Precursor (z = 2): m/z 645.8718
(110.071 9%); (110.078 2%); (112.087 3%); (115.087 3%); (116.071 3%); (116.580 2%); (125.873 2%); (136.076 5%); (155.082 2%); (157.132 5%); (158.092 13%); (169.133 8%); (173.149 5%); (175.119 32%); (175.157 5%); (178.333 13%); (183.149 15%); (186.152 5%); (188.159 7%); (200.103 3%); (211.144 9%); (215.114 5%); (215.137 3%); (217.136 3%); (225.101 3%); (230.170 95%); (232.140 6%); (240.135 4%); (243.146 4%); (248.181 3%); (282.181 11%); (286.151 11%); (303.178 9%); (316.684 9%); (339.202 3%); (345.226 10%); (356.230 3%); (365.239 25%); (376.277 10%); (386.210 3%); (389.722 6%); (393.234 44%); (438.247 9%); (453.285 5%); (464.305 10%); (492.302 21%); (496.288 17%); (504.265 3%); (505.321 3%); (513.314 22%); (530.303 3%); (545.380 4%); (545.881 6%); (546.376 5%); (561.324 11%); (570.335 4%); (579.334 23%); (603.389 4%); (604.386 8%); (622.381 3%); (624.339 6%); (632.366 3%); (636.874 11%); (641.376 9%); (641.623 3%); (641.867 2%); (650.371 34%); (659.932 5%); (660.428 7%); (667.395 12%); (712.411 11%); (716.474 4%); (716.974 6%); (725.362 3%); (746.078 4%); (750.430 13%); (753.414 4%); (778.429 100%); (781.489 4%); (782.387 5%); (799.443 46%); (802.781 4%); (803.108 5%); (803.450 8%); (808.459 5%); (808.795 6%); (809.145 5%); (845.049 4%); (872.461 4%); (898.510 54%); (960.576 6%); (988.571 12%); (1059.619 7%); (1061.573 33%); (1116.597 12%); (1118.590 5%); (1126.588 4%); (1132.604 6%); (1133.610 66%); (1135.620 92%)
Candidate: (tmt)-YVSAQPLAGR (99%)
Modifications: a TMT 6/10/11-plex tag on the N-terminus
Molecular formula: C55[13C]4H96N15[15N]O16
Calculated monoisotopic mass: 1289.7295 Da
Share of listed intensity explained: 57%
Bonds covered: 8 of 9
Source protein: Gamma-tubulin complex component 2 (TUBGCP2, Q9BSJ2)
Protein's organism: Homo sapiens
Precursor neutral mass: 1289.729 Da
Order taken from the database: P6-L7
Labelled peaks: imm. R-NH3 (112.09) | imm. Y (136.08) | y1-NH3 (158.09) | y1 (175.12) | int(PL-CO) (183.15) | int(AQ) (200.10) | int(PL) (211.14) | y2-NH3 (215.11) | tag ion (230.17) | y2 (232.14) | int(PLA) (282.18) | y3-NH3 (286.15) | y3 (303.18) | int(QPL) (339.20) | a1 (365.24) | b1 (393.23) | a2 (464.31) | b2 (492.30) | y5-NH3 (496.29) | y5 (513.31) | b3-H2O (561.32) | b3 (579.33) | a4 (622.38) | b4-H2O (632.37) | y6 (641.38) | b4 (650.37) | y7 (712.41) | a5 (750.43) | b5 (778.43) | y8 (799.44) | y9 (898.51) | a7 (960.58) | b7 (988.57)

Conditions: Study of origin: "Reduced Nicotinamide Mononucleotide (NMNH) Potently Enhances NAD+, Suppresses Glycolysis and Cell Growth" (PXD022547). The sample is from Homo sapiens. Sample conditions: material: cultured cells. Enzyme: trypsin. Spectra were recorded on Orbitrap Fusion Lumos using HCD fragmentation.